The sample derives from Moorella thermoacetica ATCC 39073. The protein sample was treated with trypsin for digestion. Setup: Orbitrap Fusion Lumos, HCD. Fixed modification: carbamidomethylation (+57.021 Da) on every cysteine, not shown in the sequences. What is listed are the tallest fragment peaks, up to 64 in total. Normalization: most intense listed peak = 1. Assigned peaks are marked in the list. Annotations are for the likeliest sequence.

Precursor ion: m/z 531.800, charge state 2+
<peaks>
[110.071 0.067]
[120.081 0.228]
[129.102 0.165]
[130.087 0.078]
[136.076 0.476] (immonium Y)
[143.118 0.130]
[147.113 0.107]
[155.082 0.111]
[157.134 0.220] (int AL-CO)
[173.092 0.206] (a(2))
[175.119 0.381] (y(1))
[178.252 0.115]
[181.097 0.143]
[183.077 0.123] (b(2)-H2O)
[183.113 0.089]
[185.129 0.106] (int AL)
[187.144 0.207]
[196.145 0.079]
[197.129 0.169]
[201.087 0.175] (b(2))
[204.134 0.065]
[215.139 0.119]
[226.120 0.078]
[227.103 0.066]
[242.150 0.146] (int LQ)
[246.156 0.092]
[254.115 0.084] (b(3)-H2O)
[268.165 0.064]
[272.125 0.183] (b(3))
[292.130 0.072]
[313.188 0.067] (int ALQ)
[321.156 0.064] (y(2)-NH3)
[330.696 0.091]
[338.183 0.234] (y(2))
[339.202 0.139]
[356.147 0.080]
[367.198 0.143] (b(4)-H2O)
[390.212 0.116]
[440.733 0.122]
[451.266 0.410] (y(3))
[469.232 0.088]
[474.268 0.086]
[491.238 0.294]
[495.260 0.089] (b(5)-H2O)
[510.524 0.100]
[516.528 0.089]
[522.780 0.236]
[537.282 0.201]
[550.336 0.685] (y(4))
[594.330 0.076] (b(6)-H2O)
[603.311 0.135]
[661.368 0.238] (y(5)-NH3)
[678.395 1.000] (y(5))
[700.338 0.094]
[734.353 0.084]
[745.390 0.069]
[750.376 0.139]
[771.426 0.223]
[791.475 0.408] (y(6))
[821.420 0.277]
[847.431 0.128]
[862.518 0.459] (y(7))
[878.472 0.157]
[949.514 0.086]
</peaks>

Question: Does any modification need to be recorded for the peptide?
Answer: No, nothing to report.

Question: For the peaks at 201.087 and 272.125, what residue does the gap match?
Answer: A difference of 71.038 is observed; it matches alanine (A), residue mass 71.037.

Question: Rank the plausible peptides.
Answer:
- EAALQVIYR | 0.99

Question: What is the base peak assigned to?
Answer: That peak, m/z 678.395, is y(5): the last 5 residues (QVIYR), charge 1+.